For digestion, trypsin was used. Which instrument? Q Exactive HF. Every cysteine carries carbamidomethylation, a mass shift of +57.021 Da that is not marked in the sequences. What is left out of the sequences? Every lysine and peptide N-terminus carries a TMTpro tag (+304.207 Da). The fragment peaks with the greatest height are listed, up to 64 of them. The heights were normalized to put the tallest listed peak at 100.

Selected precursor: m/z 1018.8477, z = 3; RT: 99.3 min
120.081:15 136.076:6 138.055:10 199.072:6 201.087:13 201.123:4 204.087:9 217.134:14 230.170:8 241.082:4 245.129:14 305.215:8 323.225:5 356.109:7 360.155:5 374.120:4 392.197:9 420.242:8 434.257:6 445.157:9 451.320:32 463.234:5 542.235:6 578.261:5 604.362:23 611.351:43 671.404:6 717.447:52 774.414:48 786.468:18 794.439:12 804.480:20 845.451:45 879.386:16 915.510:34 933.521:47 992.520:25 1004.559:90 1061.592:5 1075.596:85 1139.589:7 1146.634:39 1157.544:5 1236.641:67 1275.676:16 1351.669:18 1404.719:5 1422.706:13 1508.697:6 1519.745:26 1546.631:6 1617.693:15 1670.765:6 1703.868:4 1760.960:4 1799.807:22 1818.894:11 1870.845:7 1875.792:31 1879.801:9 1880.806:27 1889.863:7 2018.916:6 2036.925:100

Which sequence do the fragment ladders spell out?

Precursor m/z = 1018.8477, charge = 3+, neutral mass = 3053.521 Da.

y-ion ladder, read starting at the C-terminus, from H2O plus a proton (19.018):
y1 451.320: +432.302 = K(+304.21)
y2 611.351: +160.031 = C(+57.02)
y3 774.414: +163.063 = Y
y4 845.451: +71.037 = A
y5 992.520: +147.069 = F
y6 1139.589: +147.069 = F
y7 1236.641: +97.052 = P
y8 1351.669: +115.028 = D
y9 1422.706: +71.037 = A
Final y -> MH+: 1631.82 = a gap (residues unknown)

b-ion series, N-terminus onward, starting at 1.007 (a proton):
b1 434.257: +433.250 = E with the terminal +304.21
b3 604.362: +170.105 = a gap that fits A + V, or G + L/I (order open)
b4 717.447: +113.085 = L/I
b5 804.480: +87.033 = S
b6 933.521: +129.041 = E
b7 1004.559: +71.038 = A
b8 1075.596: +71.037 = A
b9 1146.634: +71.038 = A
b10 1275.676: +129.042 = E
b11 1404.719: +129.043 = E
b12 1519.745: +115.026 = D
b14 1703.868: +184.123 = a gap that fits A + L/I (order open)
b15 1818.894: +115.026 = D

From b 1519.745, y 1422.706 and the neutral mass: 113.08 = L/I

That gives E[170.105 Da]LSEAAAEEDLADPFFAYCK; these steps do not settle the rest. Each L may be isoleucine.

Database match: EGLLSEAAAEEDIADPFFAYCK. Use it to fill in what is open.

- GL: calculated 170.106, observed 170.105
The peptide's calculated mass is 3053.519 Da.

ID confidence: 99%
Labelled peaks:
| m/z | ion |
|---|---|
| 1004.559 | b_7 |
| 1075.596 | b_8 |
| 1236.641 | y_7 |
| 717.447 | b_4 |
| 774.414 | y_3 |
| 933.521 | b_6 |
| 845.451 | y_4 |
| 611.351 | y_2 |
| 1146.634 | b_9 |
| 915.510 | b_6-H2O |
| 451.320 | y_1 |
| 1519.745 | b_12 |
| 992.520 | y_5 |
| 604.362 | b_3 |
| 804.480 | b_5 |
| 1351.669 | y_8 |
| 786.468 | b_5-H2O |
| 1275.676 | b_10 |
| 120.081 | immonium F |
| 245.129 | int. PF |
| 217.134 | int. PF-CO |
| 1422.706 | y_9 |
| 201.087 | int. EA |
| 1818.894 | b_15 |
| 392.197 | int. PFF |
| 445.157 | int. AEED |
| 305.215 | cleaved tag |
| 356.109 | int. EED-H2O |
| 1139.589 | y_6 |
| 136.076 | immonium Y |
| 434.257 | b_1 |
| 463.234 | int. PFFA |
| 1404.719 | b_11 |
| 360.155 | int. DPF |
| 374.120 | int. EED |
| 201.123 | int. LS |
| 1703.868 | b_14 |